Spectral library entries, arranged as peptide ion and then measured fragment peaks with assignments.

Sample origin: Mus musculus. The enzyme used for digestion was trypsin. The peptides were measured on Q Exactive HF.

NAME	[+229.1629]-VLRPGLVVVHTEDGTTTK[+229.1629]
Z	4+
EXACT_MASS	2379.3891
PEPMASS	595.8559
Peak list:
- 120.081: 104
- 155.082: 38 internal PG
- 166.061: 91
- 175.119: 47
- 186.153: 39
- 195.088: 54
- 203.103: 82 internal TT
- 221.104: 55 internal HT-H2O
- 230.170: 744 tag ion
- 231.098: 47 internal TE
- 235.119: 174
- 237.134: 34 internal VH
- 239.114: 85 internal HT
- 248.181: 39
- 257.140: 37
- 299.715: 96 b3++
- 329.238: 94 b1
- 359.212: 111
- 376.276: 719 y1
- 382.151: 48
- 390.675: 37
- 400.161: 41
- 433.295: 36 b6++
- 452.302: 91
- 452.635: 108
- 461.633: 48
- 461.966: 83
- 465.173: 36
- 468.831: 141
- 475.345: 45
- 477.323: 423 y2
- 482.829: 343 b7++
- 495.315: 104
- 510.983: 37
- 518.366: 442
- 532.363: 726 b8++
- 543.324: 49
- 549.327: 111
- 562.331: 35
- 567.900: 417
- 578.371: 336 y3
- 581.398: 108 b3-NH3
- 581.897: 999 b9++
- 586.261: 35
- 603.403: 37
- 650.426: 95 b10++
- 674.439: 54
- 679.417: 109 y4
- 710.045: 36
- 710.076: 43
- 735.471: 101 b5-NH3
- 736.441: 184 y5
- 851.466: 96 y6
- 947.623: 51 b7-NH3
- 964.650: 103 b7
- 980.510: 48 y7
- 1035.720: 101 a8
- 1063.720: 150 b8
- 1081.555: 43 y8
- 1134.792: 198 a9
- 1162.786: 37 b9
- 1163.790: 45 b9 13C
- 1408.948: 37
- 2199.358: 38
Certainty: secure

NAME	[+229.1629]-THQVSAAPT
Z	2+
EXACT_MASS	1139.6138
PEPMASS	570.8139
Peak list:
- 141.102: 54 internal AP-CO
- 155.093: 13
- 159.076: 21 internal SA
- 169.097: 57 internal AP
- 171.113: 12
- 173.150: 43
- 175.119: 29
- 199.108: 65 y2-H2O
- 201.087: 22
- 211.739: 47
- 211.746: 95
- 217.118: 999 y2
- 220.644: 91
- 223.108: 22
- 230.170: 139 tag ion
- 234.642: 94
- 243.155: 263
- 249.098: 11
- 266.125: 39 internal HQ
- 270.145: 13 y3-H2O
- 280.129: 12
- 284.674: 157
- 287.191: 22
- 288.155: 38 y3
- 297.156: 40
- 298.139: 23
- 298.170: 12
- 298.671: 770
- 303.223: 42 a1
- 313.207: 22
- 325.694: 74
- 331.218: 180 b1
- 334.208: 185
- 347.182: 11
- 348.205: 134 b4++
- 374.203: 109
- 377.724: 12
- 382.716: 399 b5-H2O++
- 383.206: 10 b5-NH3++
- 391.721: 127 b5++
- 404.237: 13
- 406.276: 11
- 418.235: 60 b6-H2O++
- 424.250: 33
- 427.240: 40 b6++
- 440.282: 135 a2
- 450.267: 54 b2-H2O
- 468.277: 647 b2
- 485.303: 83
- 552.309: 22
- 568.340: 111 a3
- 578.324: 26 b3-H2O
- 595.333: 21
- 596.335: 489 b3
- 667.409: 70 a4
- 695.404: 156 b4
- 754.441: 43 a5
- 764.425: 162 b5-H2O
- 782.435: 228 b5
- 807.466: 24
- 825.478: 84 a6
- 835.463: 55 b6-H2O
- 853.473: 110 b6
- 924.509: 26 b7
Certainty: secure

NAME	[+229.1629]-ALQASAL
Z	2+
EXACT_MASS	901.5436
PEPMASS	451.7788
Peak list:
- 120.081: 378
- 132.102: 342 y1
- 141.066: 59 internal AS-H2O
- 155.082: 32
- 157.134: 67
- 158.092: 29
- 159.077: 72 internal AS
- 173.150: 34
- 175.119: 58
- 176.160: 38
- 183.076: 128
- 186.153: 42
- 188.160: 67
- 193.652: 25
- 203.139: 126 y2
- 211.287: 52
- 211.293: 90
- 229.167: 23
- 230.170: 799 tag ion
- 237.168: 60
- 242.150: 21 internal LQ
- 248.181: 75
- 251.114: 22
- 252.098: 61
- 257.681: 30
- 270.108: 29
- 271.679: 50
- 273.212: 146 a1
- 277.163: 66
- 300.204: 29
- 301.207: 656 b1
- 303.145: 26
- 315.259: 69
- 331.218: 75
- 343.254: 93
- 360.281: 36
- 376.276: 247
- 386.260: 44
- 386.296: 155 a2
- 412.275: 45
- 413.289: 38
- 414.291: 984 b2
- 416.270: 27
- 430.315: 26
- 431.318: 401
- 459.267: 80
- 473.328: 176
- 475.290: 30
- 478.286: 90
- 503.285: 64
- 514.355: 156 a3
- 525.323: 46 b3-NH3
- 541.346: 34
- 542.350: 999 b3
- 546.328: 45
- 568.366: 23
- 585.392: 89 a4
- 591.369: 45
- 596.360: 26 b4-NH3
- 613.387: 342 b4
- 618.312: 245
- 672.424: 85 a5
- 682.408: 298 b5-H2O
- 700.419: 157 b5
Certainty: secure